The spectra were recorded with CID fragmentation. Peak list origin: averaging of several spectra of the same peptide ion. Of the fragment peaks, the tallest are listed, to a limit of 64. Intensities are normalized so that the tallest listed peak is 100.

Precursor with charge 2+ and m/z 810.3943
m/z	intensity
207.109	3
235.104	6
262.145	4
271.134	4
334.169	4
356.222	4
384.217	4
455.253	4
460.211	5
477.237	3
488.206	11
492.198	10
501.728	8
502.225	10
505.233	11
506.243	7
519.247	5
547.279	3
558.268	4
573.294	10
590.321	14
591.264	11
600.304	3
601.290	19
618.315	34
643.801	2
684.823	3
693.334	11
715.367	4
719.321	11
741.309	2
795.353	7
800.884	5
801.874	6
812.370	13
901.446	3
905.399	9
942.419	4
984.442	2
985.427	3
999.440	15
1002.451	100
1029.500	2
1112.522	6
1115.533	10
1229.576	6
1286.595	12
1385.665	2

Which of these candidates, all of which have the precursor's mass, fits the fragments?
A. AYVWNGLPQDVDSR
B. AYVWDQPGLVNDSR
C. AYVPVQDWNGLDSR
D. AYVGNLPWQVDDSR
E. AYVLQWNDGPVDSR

Best fit: D

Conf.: 99%
Peak identities: 1002.451 y(8) | 618.315 b(6) | 601.290 b(6)-NH3 | 590.321 a(6) | 1286.595 y(11) | 488.206 b(5)-NH3 | 693.334 y(12) 2+ | 719.321 y(6) | 591.264 y(5) | 505.233 b(5) | 1115.533 y(9) | 492.198 y(4) | 502.225 y(8) 2+ 13C | 905.399 y(7) | 501.728 y(8) 2+ | 506.243 b(5) 13C | 235.104 b(2) | 801.874 parent-NH3 2+ | 1229.576 y(10) | 271.134 int(VGN) | 334.169 b(3) | 384.217 int(VGNL) | 262.145 y(2) | 715.367 b(7) | 558.268 y(9) 2+ | 207.109 a(2) | 985.427 y(8)-NH3 | 901.446 b(8) | 684.823 y(12)-NH3 2+ | 477.237 a(5) | 600.304 b(6)-H2O | 643.801 y(11) 2+ | 1385.665 y(12) | 741.309 int(PWQVDD) | 1029.500 b(9) | 984.442 y(8)-H2O